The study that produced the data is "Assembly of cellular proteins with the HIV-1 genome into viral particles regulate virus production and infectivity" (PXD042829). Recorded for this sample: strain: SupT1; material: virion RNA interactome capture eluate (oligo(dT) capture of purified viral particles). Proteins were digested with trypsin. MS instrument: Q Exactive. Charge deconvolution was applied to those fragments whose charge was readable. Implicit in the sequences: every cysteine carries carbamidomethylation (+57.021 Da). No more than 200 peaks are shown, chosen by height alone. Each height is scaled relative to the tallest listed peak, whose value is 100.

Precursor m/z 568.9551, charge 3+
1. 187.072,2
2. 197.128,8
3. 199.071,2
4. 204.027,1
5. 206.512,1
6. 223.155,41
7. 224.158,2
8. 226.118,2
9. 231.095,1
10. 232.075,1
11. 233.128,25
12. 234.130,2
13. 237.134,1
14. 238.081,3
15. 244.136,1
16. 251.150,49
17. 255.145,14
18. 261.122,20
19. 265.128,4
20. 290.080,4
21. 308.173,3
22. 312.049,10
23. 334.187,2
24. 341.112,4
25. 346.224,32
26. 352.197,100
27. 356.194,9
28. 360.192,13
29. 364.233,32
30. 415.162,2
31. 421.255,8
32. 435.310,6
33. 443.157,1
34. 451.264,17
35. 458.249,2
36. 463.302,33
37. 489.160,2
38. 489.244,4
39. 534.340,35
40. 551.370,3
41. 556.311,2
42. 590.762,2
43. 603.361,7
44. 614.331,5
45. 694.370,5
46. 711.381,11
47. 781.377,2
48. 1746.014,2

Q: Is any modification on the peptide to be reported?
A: No, there is none to report.

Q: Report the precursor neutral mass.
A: Subtract 1.00728 from the m/z and multiply the result by 3: 1703.843 Da.

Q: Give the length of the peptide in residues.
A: The peptide has 15 residues.

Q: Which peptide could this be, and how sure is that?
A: HIIVACEGNPYVPVH
Probability correct: 99%
Other candidates: none found

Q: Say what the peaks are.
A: 187.072 internal EG, 197.128 internal VP, 223.155 a2, 224.158 a2 M+1, 232.075 internal AC, 233.128 internal PY-CO, 234.130 internal PY-CO M+1, 237.134 y2-H2O, 251.150 b2, 255.145 y2, 261.122 internal PY, 290.080 internal CE, 334.187 y3-H2O, 346.224 b3-H2O, 352.197 y3, 356.194 y6++, 360.192 internal PYV, 364.233 b3, 435.310 a4, 451.264 y4, 463.302 b4, 534.340 b5, 556.311 internal PYVPV, 614.331 y5, 694.370 b6, 711.381 y6

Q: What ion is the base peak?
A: For m/z 352.197, the assignment is y3: the last 3 residues (PVH), charge 1+.